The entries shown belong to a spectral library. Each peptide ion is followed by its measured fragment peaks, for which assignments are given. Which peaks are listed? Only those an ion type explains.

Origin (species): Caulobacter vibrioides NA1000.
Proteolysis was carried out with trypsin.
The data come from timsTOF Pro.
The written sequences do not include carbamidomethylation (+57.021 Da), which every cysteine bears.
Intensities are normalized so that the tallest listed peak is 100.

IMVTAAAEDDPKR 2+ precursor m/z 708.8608
830.396 100% = y7
901.437 91% = y8
1073.521 77% = y10
400.266 76% = y3
586.799 49% = y11²⁺
759.363 43% = y6
245.131 38% = b2
630.319 34% = y5
515.291 34% = y4
1172.585 24% = y11
415.702 13% = y7²⁺
972.482 12% = y9
445.247 11% = b4
498.278 9% = b5-H2O
344.199 9% = b3
640.351 7% = b7-H2O
813.366 6% = y7-NH3
326.187 6% = b3-H2O
884.409 6% = b9-H2O
217.137 5% = a2
742.334 5% = y6-NH3
316.206 5% = a3
Reliability: high, 99%

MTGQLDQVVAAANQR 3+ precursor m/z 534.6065
630.329 100% = y6
559.293 69% = y5
729.398 57% = y7
531.258 31% = b5
488.256 29% = y4
774.345 27% = b7
756.327 25% = b7-H2O
646.284 17% = b6
873.411 12% = b8
418.178 12% = b4
417.223 11% = y3
357.178 5% = internal-QLD
471.227 4% = y4-NH3
Reliability: high, 99%

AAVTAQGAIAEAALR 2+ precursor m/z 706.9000
871.495 100% = y9
630.358 60% = y6
743.440 52% = y7
999.557 51% = y10
1171.653 38% = y12
1070.602 33% = y11
814.477 33% = y8
343.198 31% = b4
982.522 22% = y10-NH3
981.547 21% = y10-H2O
491.276 20% = y10-H2O²⁺
599.318 17% = b7
414.240 16% = b5
325.186 15% = b4-H2O
542.291 15% = b6
500.286 12% = y10²⁺
430.277 12% = y4
370.210 9% = internal-QGAI
242.150 7% = b3
670.350 7% = b8
257.123 7% = internal-AQG
525.264 6% = b6-NH3
698.391 5% = p-NH3²⁺
396.230 5% = b5-H2O
626.852 4% = y13-H2O²⁺
Reliability: high, 99%

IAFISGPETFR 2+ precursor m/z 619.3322
793.383 100% = y7
706.351 35% = y6
906.467 25% = y8
1053.534 20% = y9
332.196 19% = b3
649.329 17% = y5
1124.573 7% = y10
233.164 6% = internal-FI-CO
417.286 5% = a4
423.236 5% = y3
445.282 3% = b4
419.230 3% = internal-AFIS
261.159 3% = internal-FI
1035.528 2% = y9-H2O
689.324 2% = y6-NH3
514.299 2% = b5-H2O
532.310 2% = b5
1237.657 1% = p
632.302 1% = y5-NH3
348.193 1% = internal-FIS
888.450 1% = y8-H2O
322.186 1% = y2
Reliability: high, 99%

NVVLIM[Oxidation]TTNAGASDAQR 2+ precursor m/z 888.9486
1776.889 100% = p
426.269 90% = b4
704.332 65% = y7
1563.785 60% = y15
539.355 60% = b5
313.189 60% = b3
576.273 40% = y5
676.317 27% = y13²⁺
686.393 26% = b6
1174.543 23% = y12-CH4SO
990.469 21% = y10
647.321 19% = y6
1238.541 19% = y12
214.118 15% = b2
775.357 15% = y8
303.179 10% = y2
770.423 10% = b7-NH3
1091.515 9% = y11
787.433 8% = b7
1221.521 8% = y12-NH3
1464.708 7% = y14
374.215 6% = y3
Reliability: high, 99%